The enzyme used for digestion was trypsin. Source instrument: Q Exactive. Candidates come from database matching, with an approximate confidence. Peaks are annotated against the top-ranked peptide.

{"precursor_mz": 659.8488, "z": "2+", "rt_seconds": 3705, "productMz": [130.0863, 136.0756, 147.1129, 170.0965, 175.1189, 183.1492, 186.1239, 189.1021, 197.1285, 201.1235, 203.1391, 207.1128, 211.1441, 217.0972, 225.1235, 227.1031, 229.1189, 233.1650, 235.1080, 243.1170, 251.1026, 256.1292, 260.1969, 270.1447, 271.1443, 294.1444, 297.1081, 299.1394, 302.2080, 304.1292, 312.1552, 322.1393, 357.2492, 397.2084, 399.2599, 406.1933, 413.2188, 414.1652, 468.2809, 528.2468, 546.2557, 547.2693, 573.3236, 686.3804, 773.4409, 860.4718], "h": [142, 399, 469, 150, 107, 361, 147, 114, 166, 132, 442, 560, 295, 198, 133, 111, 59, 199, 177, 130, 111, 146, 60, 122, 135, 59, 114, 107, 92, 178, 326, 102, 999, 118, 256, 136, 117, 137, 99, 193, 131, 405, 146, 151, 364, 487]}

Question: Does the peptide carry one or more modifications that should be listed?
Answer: Yes, modified as follows: cyclisation to pyroglutamate on the N-terminus.

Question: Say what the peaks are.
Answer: 357.2492 -> y3, 207.1128 -> b2-H2O, 860.4718 -> y8, 147.1129 -> y1, 773.4409 -> y7, 183.1492 -> internal PI-CO, 312.1552 -> b3, 211.1441 -> internal PI, 217.0972 -> internal SF-H2O, 528.2468 -> b5-H2O, 304.1292 -> internal SFS-H2O, 235.1080 -> internal SF, 197.1285 -> a2, 573.3236 -> y5, 130.0863 -> y1-NH3, 225.1235 -> b2, 201.1235 -> internal LS, 546.2557 -> b5, 227.1031 -> internal EP, 322.1393 -> internal SFS, 468.2809 -> y4-H2O, 260.1969 -> y2, 294.1444 -> b3-H2O

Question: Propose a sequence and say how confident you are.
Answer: (pyro)-QLSFSLSSEPIK
Match confidence: confident, 99%